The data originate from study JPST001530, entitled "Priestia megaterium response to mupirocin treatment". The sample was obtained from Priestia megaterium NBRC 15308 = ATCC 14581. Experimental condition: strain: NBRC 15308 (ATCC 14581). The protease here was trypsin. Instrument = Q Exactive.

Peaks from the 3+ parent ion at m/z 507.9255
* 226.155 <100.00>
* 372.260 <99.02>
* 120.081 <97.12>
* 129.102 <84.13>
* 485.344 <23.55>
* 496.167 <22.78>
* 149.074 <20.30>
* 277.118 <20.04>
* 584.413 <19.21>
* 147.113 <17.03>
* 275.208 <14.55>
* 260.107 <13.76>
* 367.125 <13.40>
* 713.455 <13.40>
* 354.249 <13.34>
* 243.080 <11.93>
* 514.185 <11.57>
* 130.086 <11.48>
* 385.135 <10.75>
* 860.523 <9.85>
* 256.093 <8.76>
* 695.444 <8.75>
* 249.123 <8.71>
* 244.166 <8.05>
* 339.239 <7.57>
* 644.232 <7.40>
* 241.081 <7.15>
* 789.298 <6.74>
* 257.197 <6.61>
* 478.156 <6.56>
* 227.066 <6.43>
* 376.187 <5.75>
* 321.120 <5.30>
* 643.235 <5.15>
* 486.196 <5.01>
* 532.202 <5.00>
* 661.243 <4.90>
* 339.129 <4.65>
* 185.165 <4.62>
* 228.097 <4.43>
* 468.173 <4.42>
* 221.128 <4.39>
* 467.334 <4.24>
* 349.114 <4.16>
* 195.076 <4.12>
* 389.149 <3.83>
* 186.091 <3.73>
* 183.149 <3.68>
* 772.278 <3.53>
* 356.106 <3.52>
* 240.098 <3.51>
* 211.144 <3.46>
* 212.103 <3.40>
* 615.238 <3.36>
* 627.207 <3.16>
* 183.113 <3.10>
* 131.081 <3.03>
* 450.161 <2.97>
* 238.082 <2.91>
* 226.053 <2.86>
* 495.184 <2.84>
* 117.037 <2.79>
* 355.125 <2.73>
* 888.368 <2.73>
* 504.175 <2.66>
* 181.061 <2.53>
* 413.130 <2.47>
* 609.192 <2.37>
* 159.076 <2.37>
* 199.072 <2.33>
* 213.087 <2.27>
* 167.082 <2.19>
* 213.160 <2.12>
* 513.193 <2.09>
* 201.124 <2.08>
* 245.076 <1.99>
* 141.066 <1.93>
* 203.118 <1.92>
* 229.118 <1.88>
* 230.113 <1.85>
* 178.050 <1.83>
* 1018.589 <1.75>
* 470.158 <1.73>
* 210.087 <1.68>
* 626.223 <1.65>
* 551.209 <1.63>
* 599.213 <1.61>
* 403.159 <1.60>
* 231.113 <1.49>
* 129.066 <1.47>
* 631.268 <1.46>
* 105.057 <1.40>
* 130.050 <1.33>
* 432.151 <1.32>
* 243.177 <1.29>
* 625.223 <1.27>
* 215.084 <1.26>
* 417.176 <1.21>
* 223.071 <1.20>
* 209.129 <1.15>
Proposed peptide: MQEDGTFEVLPKK, 0.99
Molecular formula: C67H108N16O22S; Precursor error: +0.1 ppm; Share of listed intensity explained: 53%; Bond coverage: 10 of 12; Protein: Small ribosomal subunit protein uS2 (rpsB, A0A0B6ARJ5); Protein's organism: Priestia megaterium; Neutral mass: 1520.755 Da
Matched peaks:
Imm-F: 120.081
y1-H2O: 129.102
y1-NH3: 130.086
y1: 147.113
b2-NH3: 243.080
y4(2+): 243.177
y2-H2O: 257.197
b2: 260.107
y2: 275.208
LPK internal: 339.239
y3-H2O: 354.249
y3: 372.260
FEV internal: 376.187
b3: 389.149
y4-H2O: 467.334
y4: 485.344
b4: 504.175
y5: 584.413
b6-H2O: 644.232
y6-H2O: 695.444
y6: 713.455
y7: 860.523
y9: 1018.589